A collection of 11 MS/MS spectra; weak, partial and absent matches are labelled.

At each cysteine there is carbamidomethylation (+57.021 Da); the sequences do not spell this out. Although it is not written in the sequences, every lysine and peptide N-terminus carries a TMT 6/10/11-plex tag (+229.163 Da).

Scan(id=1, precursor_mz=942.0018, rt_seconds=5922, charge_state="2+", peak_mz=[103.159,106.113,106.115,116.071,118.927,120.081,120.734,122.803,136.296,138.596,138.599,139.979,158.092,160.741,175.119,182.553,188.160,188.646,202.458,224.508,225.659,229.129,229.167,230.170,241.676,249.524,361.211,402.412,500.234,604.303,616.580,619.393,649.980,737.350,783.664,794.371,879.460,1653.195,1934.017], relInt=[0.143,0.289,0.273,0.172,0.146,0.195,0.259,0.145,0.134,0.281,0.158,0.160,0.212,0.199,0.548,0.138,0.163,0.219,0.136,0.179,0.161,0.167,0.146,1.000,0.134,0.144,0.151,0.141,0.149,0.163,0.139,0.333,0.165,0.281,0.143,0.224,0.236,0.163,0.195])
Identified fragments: 175.119 y1 +R | 619.393 y5 | 361.211 b1 +M | 737.350 b4 +NFD | 794.371 b5 +G | 158.092 y1-17 | 229.129 y2-17 | 120.081 imm F | 230.170 tag ion
Ranking:
1) MNFDGIEIDLLFAR	probable, 90%
Bonds covered: 5 of 13
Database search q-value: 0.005
Residues the ladder does not order: N2-D4, I6-D9, L10-A13

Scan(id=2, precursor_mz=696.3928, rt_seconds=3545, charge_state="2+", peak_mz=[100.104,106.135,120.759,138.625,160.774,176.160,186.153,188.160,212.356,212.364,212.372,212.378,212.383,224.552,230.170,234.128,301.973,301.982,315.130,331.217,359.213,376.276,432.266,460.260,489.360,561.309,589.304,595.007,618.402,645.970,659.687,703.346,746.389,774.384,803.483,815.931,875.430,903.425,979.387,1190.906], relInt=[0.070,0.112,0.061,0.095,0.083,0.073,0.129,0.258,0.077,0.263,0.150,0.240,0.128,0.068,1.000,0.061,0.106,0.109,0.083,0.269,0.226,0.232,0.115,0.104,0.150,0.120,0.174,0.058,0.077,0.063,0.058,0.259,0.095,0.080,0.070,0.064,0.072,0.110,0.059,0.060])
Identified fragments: 376.276 y1 +K | 489.360 y2 +L | 618.402 y3 +E | 803.483 y5 +NA | 359.213 b1 +E | 460.260 b2 +T | 589.304 b3 +E | 703.346 b4 +N | 774.384 b5 +A | 903.425 b6 +E | 331.217 a1 | 432.266 a2 | 561.309 a3 | 746.389 a5 | 875.430 a6 | 315.130 internal-ENA | 230.170 tag ion
Ranking:
1) ETENAELK	confident, 99%
Bonds covered: 7 of 7
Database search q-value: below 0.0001
Residues the ladder does not order: none

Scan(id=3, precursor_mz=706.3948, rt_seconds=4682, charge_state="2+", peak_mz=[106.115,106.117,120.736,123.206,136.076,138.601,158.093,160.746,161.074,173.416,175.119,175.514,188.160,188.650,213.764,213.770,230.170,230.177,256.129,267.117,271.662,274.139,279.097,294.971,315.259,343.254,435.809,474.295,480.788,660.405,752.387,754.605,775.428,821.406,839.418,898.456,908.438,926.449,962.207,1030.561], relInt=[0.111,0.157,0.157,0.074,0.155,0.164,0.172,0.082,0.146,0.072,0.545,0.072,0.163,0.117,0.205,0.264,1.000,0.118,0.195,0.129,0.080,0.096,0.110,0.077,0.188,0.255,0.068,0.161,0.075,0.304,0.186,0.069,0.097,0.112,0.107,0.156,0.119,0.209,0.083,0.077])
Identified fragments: 175.119 y1 +R | 660.405 y6 | 775.428 y7 +D | 343.254 b1 +L | 474.295 b2 +M | 752.387 b4 +YD | 839.418 b5 +S | 926.449 b6 +S | 158.093 y1-17 | 821.406 b5-18 | 908.438 b6-18 | 315.259 a1 | 898.456 a6 | 256.129 internal-SSV-18 | 274.139 internal-SSV | 136.076 imm Y | 230.170 tag ion
Ranking:
1) LMYDSSVIVR	confident, 99%
Bonds covered: 7 of 9
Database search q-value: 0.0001
Residues the ladder does not order: V7-V9

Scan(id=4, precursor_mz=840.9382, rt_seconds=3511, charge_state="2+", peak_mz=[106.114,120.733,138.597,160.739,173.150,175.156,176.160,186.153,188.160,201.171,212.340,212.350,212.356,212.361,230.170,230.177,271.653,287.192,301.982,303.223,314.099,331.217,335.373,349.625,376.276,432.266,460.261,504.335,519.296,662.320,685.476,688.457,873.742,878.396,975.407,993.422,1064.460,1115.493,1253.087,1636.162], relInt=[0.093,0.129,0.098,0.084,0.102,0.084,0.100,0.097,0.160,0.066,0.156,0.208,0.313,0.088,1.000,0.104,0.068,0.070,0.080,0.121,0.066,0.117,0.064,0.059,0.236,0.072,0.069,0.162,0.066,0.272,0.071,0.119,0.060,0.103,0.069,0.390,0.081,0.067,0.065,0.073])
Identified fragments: 376.276 y1 +K | 504.335 y2 +Q | 688.457 y4 +AI | 331.217 b1 +T | 460.261 b2 +E | 662.320 b4 +SD | 878.396 b6 +SE | 993.422 b7 +D | 1064.460 b8 +A | 975.407 b7-18 | 303.223 a1 | 432.266 a2 | 519.296 a3 | 230.170 tag ion
Ranking:
1) TESDSEDAIQK	confident, 99%
Bonds covered: 8 of 10
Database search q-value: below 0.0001
Residues the ladder does not order: S3-D4, S5-E6

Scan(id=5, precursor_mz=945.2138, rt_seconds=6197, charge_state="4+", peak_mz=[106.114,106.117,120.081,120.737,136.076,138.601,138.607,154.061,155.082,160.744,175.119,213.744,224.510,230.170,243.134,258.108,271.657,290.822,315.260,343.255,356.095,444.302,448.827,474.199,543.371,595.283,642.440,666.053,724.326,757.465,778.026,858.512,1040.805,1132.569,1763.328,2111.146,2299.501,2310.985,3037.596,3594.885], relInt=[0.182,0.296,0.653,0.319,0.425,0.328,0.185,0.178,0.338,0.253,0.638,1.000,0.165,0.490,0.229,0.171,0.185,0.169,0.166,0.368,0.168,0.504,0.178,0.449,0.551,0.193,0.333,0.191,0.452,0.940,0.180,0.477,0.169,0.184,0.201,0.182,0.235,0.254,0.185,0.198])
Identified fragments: 175.119 y1 +R | 595.283 y4 +QYE | 724.326 y5 +E | 343.255 b1 +L | 444.302 b2 +T | 543.371 b3 +V | 642.440 b4 +V | 757.465 b5 +D | 858.512 b6 +T | 315.260 a1 | 155.082 internal-PG | 243.134 internal-LE | 258.108 internal-EQ | 474.199 internal-PGFGD | 120.081 imm F | 136.076 imm Y | 230.170 tag ion
Ranking:
1) LTVVDTPGFGDAIDNSNSFGAILEYIDEQYER	probable, 90%
Bonds covered: 9 of 31
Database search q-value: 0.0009
Residues the ladder does not order: P7-D27, Q29-E31

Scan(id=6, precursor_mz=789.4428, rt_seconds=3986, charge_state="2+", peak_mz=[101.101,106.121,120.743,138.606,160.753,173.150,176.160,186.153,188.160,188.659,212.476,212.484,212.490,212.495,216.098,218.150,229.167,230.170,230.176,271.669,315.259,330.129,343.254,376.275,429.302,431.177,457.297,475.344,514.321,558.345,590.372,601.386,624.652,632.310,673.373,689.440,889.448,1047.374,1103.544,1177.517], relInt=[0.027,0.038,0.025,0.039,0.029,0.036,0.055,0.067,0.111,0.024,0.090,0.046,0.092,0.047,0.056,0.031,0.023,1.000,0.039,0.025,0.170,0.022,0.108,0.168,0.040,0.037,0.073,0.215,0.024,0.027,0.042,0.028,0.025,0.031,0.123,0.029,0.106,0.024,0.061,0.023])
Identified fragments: 376.275 y1 +K | 475.344 y2 +V | 590.372 y3 +D | 689.440 y4 +V | 343.254 b1 +L | 457.297 b2 +N | 558.345 b3 +T | 673.373 b4 +D | 889.448 b6 +TD | 1103.544 b8 +VD | 315.259 a1 | 429.302 a2 | 330.129 internal-DVD | 431.177 internal-DTDV | 230.170 tag ion
Ranking:
1) LNTDTDVDVK	confident, 99%
Bonds covered: 8 of 9
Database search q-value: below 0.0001
Residues the ladder does not order: T5-D6

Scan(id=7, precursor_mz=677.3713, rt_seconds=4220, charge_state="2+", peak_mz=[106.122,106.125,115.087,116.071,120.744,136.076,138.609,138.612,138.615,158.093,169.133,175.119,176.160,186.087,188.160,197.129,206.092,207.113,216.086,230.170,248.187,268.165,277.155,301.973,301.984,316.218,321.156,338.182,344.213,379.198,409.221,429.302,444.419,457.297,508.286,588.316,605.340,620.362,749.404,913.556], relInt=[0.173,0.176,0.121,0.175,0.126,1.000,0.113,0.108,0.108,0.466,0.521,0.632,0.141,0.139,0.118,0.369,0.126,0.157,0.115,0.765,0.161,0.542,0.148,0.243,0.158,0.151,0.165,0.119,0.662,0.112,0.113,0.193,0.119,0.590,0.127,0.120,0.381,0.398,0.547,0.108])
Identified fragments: 175.119 y1 +R | 338.182 y2 +Y | 409.221 y3 +A | 508.286 y4 +V | 605.340 y5 +P | 344.213 b1 +N | 457.297 b2 +L | 620.362 b3 +Y | 749.404 b4 +E | 158.093 y1-17 | 321.156 y2-17 | 588.316 y5-17 | 316.218 a1 | 429.302 a2 | 169.133 internal-PV-28 | 197.129 internal-PV | 268.165 internal-PVA | 277.155 internal-LY | 136.076 imm Y | 230.170 tag ion
Ranking:
1) NLYEPVAYR	confident, 99%
Bonds covered: 8 of 8
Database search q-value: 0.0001
Residues the ladder does not order: none

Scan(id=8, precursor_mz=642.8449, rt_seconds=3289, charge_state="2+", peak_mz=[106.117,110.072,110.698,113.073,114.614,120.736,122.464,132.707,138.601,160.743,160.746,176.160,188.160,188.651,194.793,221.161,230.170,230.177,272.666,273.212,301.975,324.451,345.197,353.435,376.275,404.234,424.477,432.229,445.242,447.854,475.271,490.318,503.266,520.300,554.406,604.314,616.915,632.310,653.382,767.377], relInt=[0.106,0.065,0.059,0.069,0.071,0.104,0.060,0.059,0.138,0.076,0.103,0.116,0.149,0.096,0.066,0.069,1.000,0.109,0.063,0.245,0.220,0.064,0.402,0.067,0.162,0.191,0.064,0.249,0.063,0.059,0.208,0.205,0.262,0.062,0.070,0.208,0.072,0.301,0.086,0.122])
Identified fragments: 376.275 y1 +K | 490.318 y2 +N | 653.382 y3 +Y | 345.197 b1 +D | 432.229 b2 +S | 503.266 b3 +A | 632.310 b4 +E | 404.234 a2 | 475.271 a3 | 604.314 a4 | 230.170 tag ion
Ranking:
1) DSAEYNK	confident, 99%
Bonds covered: 6 of 6
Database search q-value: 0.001
Residues the ladder does not order: none

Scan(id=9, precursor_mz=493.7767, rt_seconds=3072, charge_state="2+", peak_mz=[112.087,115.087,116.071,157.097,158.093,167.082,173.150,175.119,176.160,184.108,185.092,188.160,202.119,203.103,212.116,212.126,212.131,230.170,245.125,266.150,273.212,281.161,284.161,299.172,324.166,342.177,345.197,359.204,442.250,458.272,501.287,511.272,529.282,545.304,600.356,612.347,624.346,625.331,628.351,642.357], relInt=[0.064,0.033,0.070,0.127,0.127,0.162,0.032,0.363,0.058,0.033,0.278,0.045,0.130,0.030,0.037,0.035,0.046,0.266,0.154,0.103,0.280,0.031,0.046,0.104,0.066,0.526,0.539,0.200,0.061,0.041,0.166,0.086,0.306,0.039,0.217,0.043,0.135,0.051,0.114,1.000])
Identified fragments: 175.119 y1 +R | 359.204 y3 +PS | 458.272 y4 +V | 545.304 y5 +S | 642.357 y6 +P | 345.197 b1 +D | 442.250 b2 +P | 529.282 b3 +S | 628.351 b4 +V | 158.093 y1-17 | 245.125 y2-17 | 342.177 y3-17 | 624.346 y6-18 | 625.331 y6-17 | 511.272 b3-18 | 501.287 a3 | 600.356 a4 | 157.097 internal-PS-28 | 167.082 internal-PS-18 | 185.092 internal-PS | 266.150 internal-PSV-18 | 284.161 internal-PSV | 112.087 imm R-17 | 230.170 tag ion
Ranking:
1) DPSVPSR	confident, 99%
Bonds covered: 5 of 6
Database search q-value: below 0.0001
Residues the ladder does not order: P5-S6

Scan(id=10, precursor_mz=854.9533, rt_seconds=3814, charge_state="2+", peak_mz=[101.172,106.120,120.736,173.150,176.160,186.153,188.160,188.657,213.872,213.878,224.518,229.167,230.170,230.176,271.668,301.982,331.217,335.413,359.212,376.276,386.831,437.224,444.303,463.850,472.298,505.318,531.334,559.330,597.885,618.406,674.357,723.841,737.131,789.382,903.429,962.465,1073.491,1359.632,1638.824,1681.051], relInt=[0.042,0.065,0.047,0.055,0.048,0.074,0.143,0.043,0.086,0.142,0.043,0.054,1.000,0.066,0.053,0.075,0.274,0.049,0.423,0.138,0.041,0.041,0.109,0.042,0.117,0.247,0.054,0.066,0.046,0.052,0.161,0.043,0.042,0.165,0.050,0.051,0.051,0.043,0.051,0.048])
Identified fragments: 376.276 y1 +K | 505.318 y2 +E | 618.406 y3 +I | 359.212 b1 +E | 472.298 b2 +L | 559.330 b3 +S | 674.357 b4 +D | 789.382 b5 +D | 903.429 b6 +N | 1073.491 b8-18 | 331.217 a1 | 444.303 a2 | 531.334 a3 | 230.170 tag ion
Ranking:
1) ELSDDNSTIEK	confident, 99%
Bonds covered: 9 of 10
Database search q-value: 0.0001
Residues the ladder does not order: S7-T8

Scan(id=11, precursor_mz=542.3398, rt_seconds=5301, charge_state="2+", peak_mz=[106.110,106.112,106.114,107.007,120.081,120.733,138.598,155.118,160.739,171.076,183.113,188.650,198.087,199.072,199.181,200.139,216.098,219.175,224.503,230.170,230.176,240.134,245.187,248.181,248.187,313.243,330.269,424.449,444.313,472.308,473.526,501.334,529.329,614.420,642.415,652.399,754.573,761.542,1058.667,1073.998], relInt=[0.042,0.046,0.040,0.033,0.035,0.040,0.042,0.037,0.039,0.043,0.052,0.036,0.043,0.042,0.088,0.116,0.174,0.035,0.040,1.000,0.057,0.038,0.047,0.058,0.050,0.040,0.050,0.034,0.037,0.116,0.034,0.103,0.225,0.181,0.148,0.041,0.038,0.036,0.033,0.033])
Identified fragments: -
Ranking: not identified

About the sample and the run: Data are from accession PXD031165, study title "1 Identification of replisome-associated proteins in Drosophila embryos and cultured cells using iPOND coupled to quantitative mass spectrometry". The sample was prepared from Drosophila melanogaster. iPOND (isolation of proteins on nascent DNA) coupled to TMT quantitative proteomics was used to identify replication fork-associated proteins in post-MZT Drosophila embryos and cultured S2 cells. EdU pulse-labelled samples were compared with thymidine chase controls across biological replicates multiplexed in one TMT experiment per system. Experimental condition: material: whole embryos; time: 3-5 h after egg laying (post-MZT); extract: iPOND streptavidin pull-down of EdU-labelled nascent chromatin; multiplexed conditions: EdU pulse and thymidine chase replicates. Protease for the digest: trypsin. The experiment used HCD for fragmentation.